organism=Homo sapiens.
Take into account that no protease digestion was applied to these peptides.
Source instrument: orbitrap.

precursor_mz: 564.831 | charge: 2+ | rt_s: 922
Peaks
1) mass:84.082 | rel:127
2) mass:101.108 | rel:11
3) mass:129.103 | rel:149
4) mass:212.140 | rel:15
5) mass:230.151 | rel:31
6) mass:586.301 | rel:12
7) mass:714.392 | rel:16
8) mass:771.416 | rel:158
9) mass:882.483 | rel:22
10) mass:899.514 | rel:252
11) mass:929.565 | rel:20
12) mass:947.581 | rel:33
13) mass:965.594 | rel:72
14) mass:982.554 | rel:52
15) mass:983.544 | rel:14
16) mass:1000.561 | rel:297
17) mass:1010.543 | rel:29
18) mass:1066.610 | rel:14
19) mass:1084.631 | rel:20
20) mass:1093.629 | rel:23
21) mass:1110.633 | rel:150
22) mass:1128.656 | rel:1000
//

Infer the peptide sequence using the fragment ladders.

Neutral precursor mass: 1127.647 Da, from m/z 564.831 at charge 2+.

y-ion ladder, read starting at the C-terminus, from H2O plus a proton (19.018):
y? 586.301: +567.283 = a gap that this step does not resolve
y? 714.392: +128.091 = K
y? 771.416: +57.024 = G
y? 899.514: +128.098 = K
y? 1000.561: +101.047 = T
Remainder from the last y ion to MH+: 128.09 = K

From a start of one proton (1.007), the b ions read from the N-terminal end:
b2 230.151: +229.144 = a gap, perhaps K + T
b? 947.581: +717.430 = a gap that this step does not resolve
MH+ - H2O - last b ion: 163.06 = Y

Across the two ladders, b 947.581 to the complement of y 586.301: 404.22 = a gap that this step does not resolve

Combined: KTKGK(404.22 Da)Y. These steps give only the mass of each gap.

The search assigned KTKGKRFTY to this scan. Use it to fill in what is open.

Gap 404.22 -> RFT (404.217)
Total: 1127.645 Da calculated, 1127.647 Da from the precursor.

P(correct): 0.99
Ion assignments: 586.301 y4 | 714.392 y5 +K | 771.416 y6 +G | 899.514 y7 +K | 1000.561 y8 +T | 230.151 b2 +KT | 947.581 b8 | 882.483 y7-17 | 982.554 y8-18 | 212.140 b2-18 | 929.565 b8-18 | 101.108 a1 | 1128.656 precursor | 84.082 K-17 immonium